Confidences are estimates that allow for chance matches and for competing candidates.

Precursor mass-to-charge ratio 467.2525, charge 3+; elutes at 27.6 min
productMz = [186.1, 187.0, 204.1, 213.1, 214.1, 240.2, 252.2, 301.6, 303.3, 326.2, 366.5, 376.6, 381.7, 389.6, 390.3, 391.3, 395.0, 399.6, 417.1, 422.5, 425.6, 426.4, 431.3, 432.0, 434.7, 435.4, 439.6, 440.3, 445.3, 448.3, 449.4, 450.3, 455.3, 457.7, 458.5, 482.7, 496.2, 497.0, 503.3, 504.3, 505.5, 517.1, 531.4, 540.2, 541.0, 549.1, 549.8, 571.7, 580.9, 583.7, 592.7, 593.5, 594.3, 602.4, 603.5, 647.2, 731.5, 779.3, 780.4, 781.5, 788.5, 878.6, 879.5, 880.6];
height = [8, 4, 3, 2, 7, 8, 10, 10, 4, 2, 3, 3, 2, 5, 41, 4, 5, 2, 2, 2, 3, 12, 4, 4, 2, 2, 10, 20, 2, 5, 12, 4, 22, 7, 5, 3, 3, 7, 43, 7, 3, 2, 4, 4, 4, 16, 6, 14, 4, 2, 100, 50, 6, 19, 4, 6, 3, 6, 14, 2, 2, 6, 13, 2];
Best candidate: EKPQ[Deamidated]QGEVISVGK
ID confidence: 0.70
Alternative assignments: EKPQQ[Deamidated]GEVISVGK (prob. 0.30)
Positional isomers that this scan does not fully resolve.
From protein: Co-chaperonin GroES (groES, A0A4Q0T2Y8)
Protein positions: 35-47
Neutral mass: 1398.736 Da
Assigned peaks (first sequence): 204.1 y2; 240.2 b2-H2O; 252.2 y5^2; 301.6 y6^2; 303.3 y3; 390.3 y4; 391.3 y4 M+1; 440.3 b8-H2O^2; 449.4 b8^2; 503.3 y5; 504.3 y5 M+1; 549.1 b10^2; 571.7 y11^2; 602.4 y6; 603.5 y6 M+1; 731.5 y7; 780.4 b7-H2O; 781.5 b7-H2O M+1; 788.5 y8; 879.5 b8-H2O; 880.6 b8-H2O M+1

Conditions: Sample origin: Granulicella sp. Recorded for this sample: strain: 5B5; genome: CP046444; material: cells (cytosolic protein extract); time: day 4 of growth; medium: PSYL5 medium. Digestion of the proteins employed trypsin. MS2 spectra: CID, acquired on LTQ Orbitrap Velos. Expect fragment mass errors of up to 0.5 m/z.